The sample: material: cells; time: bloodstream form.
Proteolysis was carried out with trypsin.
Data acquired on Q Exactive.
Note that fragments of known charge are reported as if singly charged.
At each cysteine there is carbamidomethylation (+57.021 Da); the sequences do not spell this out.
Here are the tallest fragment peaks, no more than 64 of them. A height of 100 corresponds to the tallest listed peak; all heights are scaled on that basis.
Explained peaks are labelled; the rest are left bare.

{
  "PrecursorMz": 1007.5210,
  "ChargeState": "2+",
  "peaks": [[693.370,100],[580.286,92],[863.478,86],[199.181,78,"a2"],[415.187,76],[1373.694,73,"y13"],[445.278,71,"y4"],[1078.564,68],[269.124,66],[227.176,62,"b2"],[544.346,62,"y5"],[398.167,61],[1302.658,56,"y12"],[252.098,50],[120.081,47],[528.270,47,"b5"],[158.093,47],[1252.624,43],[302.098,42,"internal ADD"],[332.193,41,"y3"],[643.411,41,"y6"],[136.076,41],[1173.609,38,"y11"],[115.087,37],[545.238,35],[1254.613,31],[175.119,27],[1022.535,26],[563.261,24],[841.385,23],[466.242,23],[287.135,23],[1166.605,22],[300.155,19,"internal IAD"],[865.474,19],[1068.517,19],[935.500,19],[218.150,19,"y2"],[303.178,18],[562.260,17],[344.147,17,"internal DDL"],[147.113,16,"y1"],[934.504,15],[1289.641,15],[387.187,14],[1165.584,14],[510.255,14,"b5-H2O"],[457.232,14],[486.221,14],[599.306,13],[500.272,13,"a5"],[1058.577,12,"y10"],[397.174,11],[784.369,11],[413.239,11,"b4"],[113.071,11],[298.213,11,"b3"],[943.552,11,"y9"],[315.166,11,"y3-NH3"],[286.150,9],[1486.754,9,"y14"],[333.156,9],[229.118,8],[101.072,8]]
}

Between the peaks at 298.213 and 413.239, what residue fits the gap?
Observed 115.026, residue mass 115.027, matched to aspartate (D).

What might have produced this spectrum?
LIADDLAEDDNSVVVLNAK, probability 99%

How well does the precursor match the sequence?
The m/z should be 1007.5206 in theory, so the error is +0.4 ppm.